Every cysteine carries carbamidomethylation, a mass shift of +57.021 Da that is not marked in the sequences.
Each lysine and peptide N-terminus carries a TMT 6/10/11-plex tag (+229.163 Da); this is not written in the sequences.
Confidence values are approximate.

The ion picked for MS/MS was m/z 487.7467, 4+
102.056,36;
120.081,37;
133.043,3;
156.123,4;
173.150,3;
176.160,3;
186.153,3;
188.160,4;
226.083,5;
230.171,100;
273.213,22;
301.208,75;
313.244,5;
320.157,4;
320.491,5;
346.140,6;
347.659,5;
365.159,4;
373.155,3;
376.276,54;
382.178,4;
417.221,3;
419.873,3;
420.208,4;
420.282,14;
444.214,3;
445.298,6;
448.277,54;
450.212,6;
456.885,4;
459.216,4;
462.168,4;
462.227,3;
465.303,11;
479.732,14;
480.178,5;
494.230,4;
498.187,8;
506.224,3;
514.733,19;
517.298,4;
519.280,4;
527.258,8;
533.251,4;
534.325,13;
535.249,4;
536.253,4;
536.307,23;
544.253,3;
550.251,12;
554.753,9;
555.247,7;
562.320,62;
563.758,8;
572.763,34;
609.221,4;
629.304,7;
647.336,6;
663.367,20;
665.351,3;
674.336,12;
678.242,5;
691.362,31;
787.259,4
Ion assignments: no assignments
Rank 1: unassigned
Precursor neutral mass: 1946.958 Da

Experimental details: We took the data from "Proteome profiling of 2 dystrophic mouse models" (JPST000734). Biological source: Mus musculus. Sample conditions: strain: C57BL/6 background; material: tibialis anterior muscle; health: mixed: healthy and Duchenne muscular dystrophy models; multiplexed genotypes: wild type, mdx, mdx52 (3 mice each); fraction: IEF fraction 32. Proteins were cut into peptides with trypsin. These are HCD spectra acquired on Q Exactive.